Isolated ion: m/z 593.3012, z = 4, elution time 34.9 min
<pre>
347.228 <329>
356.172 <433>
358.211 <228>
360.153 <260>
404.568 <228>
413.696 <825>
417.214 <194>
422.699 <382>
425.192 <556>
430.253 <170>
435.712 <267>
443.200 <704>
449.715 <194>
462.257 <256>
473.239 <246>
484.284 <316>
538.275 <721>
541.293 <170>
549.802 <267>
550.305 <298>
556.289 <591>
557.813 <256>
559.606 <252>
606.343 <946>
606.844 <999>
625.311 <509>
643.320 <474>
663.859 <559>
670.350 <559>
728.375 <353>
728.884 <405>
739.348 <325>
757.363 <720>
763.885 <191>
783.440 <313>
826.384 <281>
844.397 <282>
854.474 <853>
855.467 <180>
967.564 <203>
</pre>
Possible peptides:
1. AHFSISNSAEDPFIAIHADSKL [high, 98%]
Molecular formula: C106H160N28O34 | Calculated monoisotopic mass: 2369.1652 Da | Precursor mass error: +4.4 ppm | Matched intensity: 86% | Order not shown by the fragments: A1-F3, H17-A18, S20-L22
Marked peaks: 347.23 [y3]; 356.17 [b3]; 358.21 [int PFI]; 360.15 [int DPF]; 404.57 [y11(3+)]; 413.70 [b8-18(2+)]; 422.70 [b8(2+)]; 425.19 [b4-18]; 443.20 [b4]; 449.72 [b9-17(2+)]; 462.26 [y4]; 473.24 [int DPFI]; 484.28 [y9(2+)]; 538.28 [b5-18]; 556.29 [b5]; 557.81 [y10(2+)]; 606.34 [y11(2+)]; 606.84 [y11(2+) M+1]; 625.31 [b6-18]; 643.32 [b6]; 663.86 [y12(2+)]; 670.35 [y6]; 728.38 [y13(2+)]; 739.35 [b7-18]; 757.36 [b7]; 763.89 [y14(2+)]; 783.44 [y7]; 826.38 [b8-18]; 844.40 [b8]; 854.47 [y8]; 967.56 [y9]

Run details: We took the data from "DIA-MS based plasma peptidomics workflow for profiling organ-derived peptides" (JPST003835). Origin (species): Mus musculus. Sample details: material: pancreas; extract: endogenous peptide extract. The experiment did not involve protease digestion of the sample. Instrument | timsTOF HT.